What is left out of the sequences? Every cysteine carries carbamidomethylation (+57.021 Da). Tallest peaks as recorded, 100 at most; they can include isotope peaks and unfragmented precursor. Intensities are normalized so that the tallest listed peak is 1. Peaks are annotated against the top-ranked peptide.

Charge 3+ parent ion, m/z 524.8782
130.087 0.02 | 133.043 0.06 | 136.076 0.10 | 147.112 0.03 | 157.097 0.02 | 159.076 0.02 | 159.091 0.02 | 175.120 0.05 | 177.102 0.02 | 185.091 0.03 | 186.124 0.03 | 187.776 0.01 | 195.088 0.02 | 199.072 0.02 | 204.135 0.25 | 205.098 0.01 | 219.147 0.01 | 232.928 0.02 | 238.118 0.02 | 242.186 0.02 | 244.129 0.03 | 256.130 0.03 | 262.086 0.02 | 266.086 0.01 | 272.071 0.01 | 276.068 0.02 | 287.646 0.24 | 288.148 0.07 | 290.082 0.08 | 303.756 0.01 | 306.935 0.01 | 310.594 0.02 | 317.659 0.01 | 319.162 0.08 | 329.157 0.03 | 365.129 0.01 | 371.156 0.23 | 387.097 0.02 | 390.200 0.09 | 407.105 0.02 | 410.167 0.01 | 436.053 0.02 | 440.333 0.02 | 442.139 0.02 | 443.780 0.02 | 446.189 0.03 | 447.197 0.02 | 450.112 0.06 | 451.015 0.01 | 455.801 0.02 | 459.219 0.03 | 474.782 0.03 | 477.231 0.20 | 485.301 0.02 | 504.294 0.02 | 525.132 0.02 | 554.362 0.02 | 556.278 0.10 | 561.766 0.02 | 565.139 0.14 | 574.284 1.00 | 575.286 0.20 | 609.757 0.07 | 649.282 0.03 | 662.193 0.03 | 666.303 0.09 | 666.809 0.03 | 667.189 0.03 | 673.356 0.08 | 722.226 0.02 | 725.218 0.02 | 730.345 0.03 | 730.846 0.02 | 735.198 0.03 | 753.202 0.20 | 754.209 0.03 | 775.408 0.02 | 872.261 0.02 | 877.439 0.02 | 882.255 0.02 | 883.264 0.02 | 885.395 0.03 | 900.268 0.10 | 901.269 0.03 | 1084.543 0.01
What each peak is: 147.11: y1; 204.14: y2; 319.16: y3; 390.20: y4; 477.23: y5; 574.28: y6; 287.65: y6^2; 673.36: y7; 877.44: y9; 290.08: b2; 450.11: b3; 565.14: b4; 753.20: b6; 900.27: b7; 130.09: y1-17; 186.12: y2-18; 459.22: y5-18; 556.28: y6-18; 272.07: b2-18; 882.26: b7-18; 133.04: a1; 262.09: a2; 157.10: internal-PS-28; 159.08: internal-SA; 177.10: internal-GF-28; 185.09: internal-PS; 205.10: internal-GF; 238.12: internal-PSA-18; 256.13: internal-PSA; 276.07: internal-CD; 371.16: internal-PSAD; 407.11: internal-CDM; 288.15: y6^2+i; 575.29: y6+i; 754.21: b6+i; 883.26: b7-18+i; 901.27: b7+i
Potential peptides:
1. CECDMGFVPSADGK [99%]
PTMs: only the fixed ones
Theoretical neutral mass: 1571.6055 Da
Error: +4.6 ppm
Share of listed intensity explained: 75%
Bond coverage: 12 of 13
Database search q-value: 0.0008
Protein: Fibrillin-1 (FBN1, P35555)
Residues: 1429-1442
Protein's organism: Homo sapiens
Neutral mass: 1571.613 Da

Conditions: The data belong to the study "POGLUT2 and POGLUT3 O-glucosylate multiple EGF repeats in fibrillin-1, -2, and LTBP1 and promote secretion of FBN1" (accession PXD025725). The sample derives from Homo sapiens. Peptides were generated by digestion with trypsin. MS instrument: Q Exactive | fragmentation: HCD.